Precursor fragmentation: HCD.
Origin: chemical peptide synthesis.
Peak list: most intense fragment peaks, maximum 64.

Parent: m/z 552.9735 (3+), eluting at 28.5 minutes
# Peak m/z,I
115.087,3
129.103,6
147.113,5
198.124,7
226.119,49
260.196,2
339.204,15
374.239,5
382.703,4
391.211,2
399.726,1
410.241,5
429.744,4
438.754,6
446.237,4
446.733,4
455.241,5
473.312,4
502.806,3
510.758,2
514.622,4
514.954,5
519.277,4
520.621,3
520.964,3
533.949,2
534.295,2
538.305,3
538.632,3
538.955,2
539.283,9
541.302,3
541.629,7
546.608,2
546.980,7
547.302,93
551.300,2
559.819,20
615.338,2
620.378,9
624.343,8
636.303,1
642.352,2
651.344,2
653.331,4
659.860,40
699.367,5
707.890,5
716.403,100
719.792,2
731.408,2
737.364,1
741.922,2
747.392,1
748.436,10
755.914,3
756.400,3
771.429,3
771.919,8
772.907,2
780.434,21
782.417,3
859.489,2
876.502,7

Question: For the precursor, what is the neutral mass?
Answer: M = (m/z − 1.00728) × 3 = 1655.899 Da.

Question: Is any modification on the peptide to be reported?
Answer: Negative.

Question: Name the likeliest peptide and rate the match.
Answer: PQLAENKQQFVNLK
Estimated probability: 0.99

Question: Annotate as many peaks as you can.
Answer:
716.403: y12^2
547.302: prec-NH3^3
226.119: b2
659.860: y11^2
780.434: y13^2
559.819: y9^2
339.204: b3
748.436: y6
539.283: b5
620.378: y5
624.343: y10^2
771.919: y13-NH3^2
198.124: a2
546.980: prec-H2O^3
876.502: y7
438.754: y7^2
129.103: y1-H2O
707.890: y12-NH3^2
147.113: y1
410.241: b4
374.239: y3
455.241: b8^2
699.367: b12^2
446.237: b8-H2O^2
446.733: b8-NH3^2
519.277: b9^2
473.312: y4
653.331: b6
382.703: b7-NH3^2
771.429: y13-H2O^2
502.806: y8^2
520.621: y13^3
755.914: b13^2
651.344: y11-NH3^2
260.196: y2
642.352: b11^2
391.211: b7^2
510.758: b9-NH3^2
615.338: y10-H2O^2
551.300: y9-NH3^2
731.408: y6-NH3
747.392: b13-NH3^2
636.303: b6-NH3